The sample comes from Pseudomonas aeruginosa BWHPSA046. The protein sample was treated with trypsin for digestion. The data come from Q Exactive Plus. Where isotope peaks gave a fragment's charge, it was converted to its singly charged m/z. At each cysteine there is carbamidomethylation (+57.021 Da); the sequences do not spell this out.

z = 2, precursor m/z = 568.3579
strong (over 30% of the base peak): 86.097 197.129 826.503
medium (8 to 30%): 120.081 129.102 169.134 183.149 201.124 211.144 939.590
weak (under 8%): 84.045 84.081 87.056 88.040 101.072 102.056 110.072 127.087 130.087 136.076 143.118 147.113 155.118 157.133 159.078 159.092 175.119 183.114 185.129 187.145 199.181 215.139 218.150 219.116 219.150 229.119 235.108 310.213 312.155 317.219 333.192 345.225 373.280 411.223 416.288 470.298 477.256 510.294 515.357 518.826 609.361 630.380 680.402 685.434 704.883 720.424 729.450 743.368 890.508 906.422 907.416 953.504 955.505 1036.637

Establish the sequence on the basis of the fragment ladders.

Precursor at m/z 568.3579 and 2+, hence neutral mass 1134.701 Da.

y series from the C-terminal end, starting value H2O + H+ (19.018):
y1 147.113: +128.095 = K
y2 218.150: +71.037 = A
y3 317.219: +99.069 = V
y4 416.288: +99.069 = V
y5 515.357: +99.069 = V
y6 630.380: +115.023 = D
y7 729.450: +99.070 = V
y8 826.503: +97.053 = P
y9 939.590: +113.087 = L/I
y10 1036.637: +97.047 = P
The gap from the last y ion to the whole peptide (MH+) is 99.07, which corresponds to V

Stepping through the b ions from the N-terminus, beginning from a proton (1.007):
b2 197.129: +196.122 = a gap, perhaps P + V
b3 310.213: +113.084 = L/I
b? 720.424: +410.211 = an unread stretch

VPLPVDVVVAK is the matched peptide, and its calculated mass is 1134.701 Da. Note that the steps do not separate L from I.

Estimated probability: 99%
Labelled peaks: imm. K-NH3 84.081; imm. L/I 86.097; imm. D 88.040; y1-H2O 129.102; y1-NH3 130.087; y1 147.113; a2 169.134; PL-CO internal 183.149; b2 197.129; y2-NH3 201.124; PL internal 211.144; y2 218.150; b3 310.213; PVD internal 312.155; y3 317.219; PVDV internal 411.223; y4 416.288; y9^2 470.298; PVDVV internal 510.294; y5 515.357; y10^2 518.826; PVDVVV internal 609.361; y6 630.380; b7 720.424; y7 729.450; y8 826.503; y9 939.590; y10 1036.637